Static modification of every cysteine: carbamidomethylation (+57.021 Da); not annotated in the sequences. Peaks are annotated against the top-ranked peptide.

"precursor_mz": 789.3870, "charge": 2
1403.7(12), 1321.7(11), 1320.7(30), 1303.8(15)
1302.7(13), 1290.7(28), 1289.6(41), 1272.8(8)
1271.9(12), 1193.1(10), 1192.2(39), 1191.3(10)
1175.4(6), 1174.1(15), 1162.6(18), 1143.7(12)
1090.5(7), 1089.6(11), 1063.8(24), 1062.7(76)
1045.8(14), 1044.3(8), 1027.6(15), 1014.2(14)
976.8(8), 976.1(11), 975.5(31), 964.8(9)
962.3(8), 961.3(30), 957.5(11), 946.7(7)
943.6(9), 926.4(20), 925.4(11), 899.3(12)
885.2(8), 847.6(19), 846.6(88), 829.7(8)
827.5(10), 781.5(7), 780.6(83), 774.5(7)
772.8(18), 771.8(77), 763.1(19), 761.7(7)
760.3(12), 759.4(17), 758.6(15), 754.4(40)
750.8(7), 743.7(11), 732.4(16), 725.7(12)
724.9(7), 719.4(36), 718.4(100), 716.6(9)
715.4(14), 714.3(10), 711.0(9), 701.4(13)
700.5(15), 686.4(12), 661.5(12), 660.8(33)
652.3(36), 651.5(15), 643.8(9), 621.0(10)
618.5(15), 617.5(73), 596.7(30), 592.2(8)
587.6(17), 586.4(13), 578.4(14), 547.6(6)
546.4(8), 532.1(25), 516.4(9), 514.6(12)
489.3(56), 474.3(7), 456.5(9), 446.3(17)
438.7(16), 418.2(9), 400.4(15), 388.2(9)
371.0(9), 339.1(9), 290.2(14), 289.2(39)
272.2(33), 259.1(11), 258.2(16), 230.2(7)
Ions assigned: y2 (289.2); y3 (418.2); y4 (489.3); y5 (617.5); y6 (718.4); y7 (846.6); y8 (975.5); y9 (1062.7); y10++ (596.7); y11 (1320.7); y11++ (660.8); b2 (258.2); b4 (516.4); b6 (732.4); b8 (961.3); b9 (1089.6); b11 (1289.6); b12 (1403.7); y7-NH3 (829.7); y8-H2O (957.5); b6-H2O (714.3); b8-H2O (943.6); a2 (230.2); p-H2O++ (780.6); y5 iso1 (618.5); y6 iso1 (719.4); y7 iso1 (847.6); b8 iso1 (962.3); y9 iso1 (1063.8); b9 iso1 (1090.5); b11 iso1 (1290.7); y11 iso1 (1321.7)
Sequences that fit: {"AWEESEKTKAENR": "99%"}
Modified residues: none
Molecular formula: C66H104N20O25
Theoretical neutral mass: 1576.7481 Da
Cleavages seen: 11 of 12
Organism: Phaseolus vulgaris
Observed mass: 1576.759 Da
Order not fixed by the main ion series: A1-W2

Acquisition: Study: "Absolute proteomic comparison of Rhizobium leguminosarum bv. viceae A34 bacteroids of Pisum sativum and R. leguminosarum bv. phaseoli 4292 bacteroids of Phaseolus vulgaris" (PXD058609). Protease used: trypsin. The measurements used LTQ Orbitrap as the mass spectrometer and CID for fragmentation. Expect fragment mass errors of up to 0.5 m/z.